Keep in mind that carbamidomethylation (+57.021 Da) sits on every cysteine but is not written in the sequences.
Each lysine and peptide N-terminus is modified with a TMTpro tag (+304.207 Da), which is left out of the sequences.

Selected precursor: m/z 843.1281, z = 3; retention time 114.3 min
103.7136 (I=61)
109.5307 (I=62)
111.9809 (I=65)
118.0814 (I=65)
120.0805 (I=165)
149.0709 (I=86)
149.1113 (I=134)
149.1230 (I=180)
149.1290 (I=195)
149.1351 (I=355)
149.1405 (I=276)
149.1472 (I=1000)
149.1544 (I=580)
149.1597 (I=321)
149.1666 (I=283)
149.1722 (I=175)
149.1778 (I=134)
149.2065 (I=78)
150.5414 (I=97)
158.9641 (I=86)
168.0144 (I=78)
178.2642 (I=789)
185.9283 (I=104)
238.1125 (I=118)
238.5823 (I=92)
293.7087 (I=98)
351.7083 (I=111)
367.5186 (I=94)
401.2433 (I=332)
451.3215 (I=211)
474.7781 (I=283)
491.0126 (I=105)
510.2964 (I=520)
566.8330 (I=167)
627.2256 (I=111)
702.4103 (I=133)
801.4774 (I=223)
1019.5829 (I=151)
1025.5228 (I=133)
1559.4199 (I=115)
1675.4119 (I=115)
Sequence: TGPAAVFALEGALGGMVDDK - highly likely
Chemical formula: C100[13C]14H185N23[15N]4O34S
Monoisotopic mass: 2526.3649 Da
Error: -1.0 ppm
Matched intensity: 12%
Cleavages seen: 5 of 19
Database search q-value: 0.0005
Source protein: Dysferlin (Dysf, Q9ESD7)
Position in protein: 1114-1133
Species: Mus musculus
Residues the ladder does not order: T1-A5, F7-A8, L9-L13, G14-D19
Interpreted peaks:
mz,ion
120.08,imm. F
451.32,y1+
702.41,b5+
801.48,b6+
1019.58,b8+
1025.52,y7+

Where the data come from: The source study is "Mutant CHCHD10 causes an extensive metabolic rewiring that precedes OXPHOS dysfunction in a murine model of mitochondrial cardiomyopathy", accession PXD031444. The sample material stems from Mus musculus. Recorded for this sample: material: heart. Enzyme used for proteolysis: trypsin. Peptides were fragmented with HCD and the spectra were recorded on Orbitrap Fusion Lumos.